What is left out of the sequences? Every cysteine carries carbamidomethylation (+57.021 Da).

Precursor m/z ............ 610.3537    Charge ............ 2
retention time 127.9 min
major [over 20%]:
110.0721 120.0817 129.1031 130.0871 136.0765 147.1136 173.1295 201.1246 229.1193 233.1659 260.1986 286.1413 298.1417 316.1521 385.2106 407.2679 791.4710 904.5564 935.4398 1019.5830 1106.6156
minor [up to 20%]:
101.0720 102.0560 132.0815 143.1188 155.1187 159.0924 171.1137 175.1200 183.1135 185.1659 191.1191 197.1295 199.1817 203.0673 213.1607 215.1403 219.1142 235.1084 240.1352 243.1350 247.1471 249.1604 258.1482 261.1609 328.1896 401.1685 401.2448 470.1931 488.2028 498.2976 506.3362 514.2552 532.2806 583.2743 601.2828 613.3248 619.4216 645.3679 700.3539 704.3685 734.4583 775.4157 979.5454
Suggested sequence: ISDIGDLVFLK
Estimated confidence: firm, 99%
Competing matches: n/a
PTMs: none
Chemical formula: C57H94N12O17
Error: +5.6 ppm
Matched intensity: 72%
Backbone bonds with an ion: 9 of 10
Neutral mass: 1218.693 Da
Residues whose order the peaks leave open: G5-D6
Assigned peaks: 120.0817: immonium F; 129.1031: y1-H2O; 130.0871: y1-NH3; 143.1188: int IG-CO; 147.1136: y1; 171.1137: int IG; 173.1295: a2; 183.1135: b2-H2O; 185.1659: int LV-CO; 201.1246: b2; 203.0673: int SD; 213.1607: int LV; 229.1193: int DI; 233.1659: int FL-CO; 247.1471: int VF; 260.1986: y2; 261.1609: int FL; 286.1413: int DIG; 298.1417: b3-H2O; 316.1521: b3; 328.1896: int DLV; 385.2106: int GDLV; 401.1685: int DIGD; 407.2679: y3; 506.3362: y4; 583.2743: b6-H2O; 601.2828: b6; 619.4216: y5; 791.4710: y7; 904.5564: y8; 1019.5830: y9; 1106.6156: y10

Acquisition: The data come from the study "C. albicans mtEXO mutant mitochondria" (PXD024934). Species sampled: Candida albicans. Recorded for this sample: material: isolated mitochondria; extract: FASP trypsin digest. The peptides result from digestion with trypsin. Spectra were recorded on LTQ Orbitrap Elite using HCD fragmentation.